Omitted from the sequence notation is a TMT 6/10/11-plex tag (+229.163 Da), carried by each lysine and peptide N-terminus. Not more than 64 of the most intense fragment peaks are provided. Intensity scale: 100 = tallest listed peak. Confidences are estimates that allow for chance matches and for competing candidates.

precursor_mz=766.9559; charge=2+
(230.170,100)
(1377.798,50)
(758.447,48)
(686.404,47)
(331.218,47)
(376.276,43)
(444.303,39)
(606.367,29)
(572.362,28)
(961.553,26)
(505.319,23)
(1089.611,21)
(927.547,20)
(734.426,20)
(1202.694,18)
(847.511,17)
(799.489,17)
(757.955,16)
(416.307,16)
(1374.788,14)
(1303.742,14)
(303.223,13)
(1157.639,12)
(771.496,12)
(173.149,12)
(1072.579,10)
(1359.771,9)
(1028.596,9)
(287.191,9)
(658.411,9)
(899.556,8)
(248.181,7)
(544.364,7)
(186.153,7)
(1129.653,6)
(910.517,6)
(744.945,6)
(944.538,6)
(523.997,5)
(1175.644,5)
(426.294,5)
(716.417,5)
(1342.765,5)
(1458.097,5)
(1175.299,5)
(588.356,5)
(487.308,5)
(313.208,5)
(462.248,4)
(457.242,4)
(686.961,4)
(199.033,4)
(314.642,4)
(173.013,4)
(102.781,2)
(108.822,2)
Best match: TIQNLQTEK (confidence 0.99)
Formula: C61[13C]8H119N15[15N]2O21; Explained intensity: 78%; Cleavages seen: 8 of 8; Protein match: Ataxin 3 (TRIP11, A0A8C0SU42); Residues: 385-393; Neutral mass: 1531.897 Da; Residues the ladder does not order: none
Peaks accounted for: 230.170 is tag ion | 303.223 is a1 | 331.218 is b1 | 376.276 is y1 | 416.307 is a2 | 426.294 is b2-H2O | 444.303 is b2 | 457.242 is int NLQT | 487.308 is y2-H2O | 505.319 is y2 | 544.364 is a3 | 572.362 is b3 | 588.356 is y3-H2O | 606.367 is y3 | 658.411 is a4 | 686.404 is b4 | 716.417 is y4-H2O | 734.426 is y4 | 757.955 is parent-H2O(2+) | 758.447 is parent-NH3(2+) | 771.496 is a5 | 799.489 is b5 | 847.511 is y5 | 899.556 is a6 | 910.517 is b6-NH3 | 927.547 is b6 | 961.553 is y6 | 1028.596 is b7 | 1072.579 is y7-NH3 | 1089.611 is y7 | 1157.639 is b8 | 1202.694 is y8

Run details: Species: Canis lupus familiaris. Sample conditions: strain: MDCK-II. Enzyme: trypsin. The data come from Orbitrap Fusion Lumos.